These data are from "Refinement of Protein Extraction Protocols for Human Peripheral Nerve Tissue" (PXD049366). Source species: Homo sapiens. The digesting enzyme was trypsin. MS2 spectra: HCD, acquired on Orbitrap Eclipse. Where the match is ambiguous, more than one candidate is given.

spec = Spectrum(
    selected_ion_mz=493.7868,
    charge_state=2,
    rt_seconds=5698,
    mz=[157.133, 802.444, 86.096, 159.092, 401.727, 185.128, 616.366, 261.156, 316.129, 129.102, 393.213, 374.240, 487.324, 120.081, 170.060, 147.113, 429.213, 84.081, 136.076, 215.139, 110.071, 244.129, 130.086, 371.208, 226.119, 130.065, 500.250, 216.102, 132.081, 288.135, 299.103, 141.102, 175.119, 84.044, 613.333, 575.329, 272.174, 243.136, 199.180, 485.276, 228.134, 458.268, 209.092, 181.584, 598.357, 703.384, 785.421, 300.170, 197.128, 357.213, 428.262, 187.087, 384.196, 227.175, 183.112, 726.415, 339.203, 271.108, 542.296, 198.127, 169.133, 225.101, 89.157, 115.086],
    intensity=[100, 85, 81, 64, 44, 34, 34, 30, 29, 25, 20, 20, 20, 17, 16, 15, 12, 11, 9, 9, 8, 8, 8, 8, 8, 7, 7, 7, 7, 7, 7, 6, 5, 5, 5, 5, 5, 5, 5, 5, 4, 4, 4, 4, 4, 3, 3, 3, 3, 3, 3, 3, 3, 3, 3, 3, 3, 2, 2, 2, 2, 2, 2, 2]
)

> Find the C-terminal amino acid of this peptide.
K, that is, lysine.

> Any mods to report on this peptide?
Nope.

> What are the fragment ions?
Imm-E-H2O 84.044, Imm-K-NH3 84.081, Imm-L/I 86.096, y1-H2O 129.102, y1-NH3 130.086, y1 147.113, a2 157.133, Imm-W 159.092, b2 185.128, internal IL-CO 199.180, internal EI-CO 215.139, internal IL 227.175, internal LN 228.134, internal EI 243.136, y2-NH3 244.129, y2 261.156, internal WE-CO 288.135, y5-NH3++ 300.170, internal WE 316.129, y3-NH3 357.213, b3 371.208, y3 374.240, y6-NH3++ 393.213, y6++ 401.727, internal LWE 429.213, y7++ 458.268, precursor-NH3++ 485.276, y4 487.324, b4 500.250, internal LWEI 542.296, y5-H2O 598.357, b5 613.333, y5 616.366, b6 726.415, y6-NH3 785.421, y6 802.444

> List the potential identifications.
{"ALWEILNK": 0.99}